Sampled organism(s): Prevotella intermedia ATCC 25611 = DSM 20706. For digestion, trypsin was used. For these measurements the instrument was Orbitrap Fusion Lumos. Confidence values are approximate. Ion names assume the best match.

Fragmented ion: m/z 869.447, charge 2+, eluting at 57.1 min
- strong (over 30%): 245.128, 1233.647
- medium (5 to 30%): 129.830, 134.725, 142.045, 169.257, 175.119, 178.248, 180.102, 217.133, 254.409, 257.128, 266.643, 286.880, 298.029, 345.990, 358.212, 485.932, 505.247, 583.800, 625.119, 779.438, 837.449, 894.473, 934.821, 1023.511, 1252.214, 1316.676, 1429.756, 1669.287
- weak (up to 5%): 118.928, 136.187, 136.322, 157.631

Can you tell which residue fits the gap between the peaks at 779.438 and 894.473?
A residue mass of 115.027, that of aspartate (D), matches the observed gap of 115.035.

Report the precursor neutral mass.
(m/z − 1.00728) × 2 = 1736.879 Da.

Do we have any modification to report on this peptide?
Yes. To be listed: oxidation on M4.

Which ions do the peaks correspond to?
mz,ion
175.119,y1
779.438,y7
894.473,y8
1023.511,y9
1233.647,y11
245.128,b2
358.212,b3
505.247,b4
1316.676,y12-CH4SO
217.133,a2
837.449,precursor-CH4SO 2+

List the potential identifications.
PFLM[Oxidation]PIEDVFSITGR
Certainty: 0.99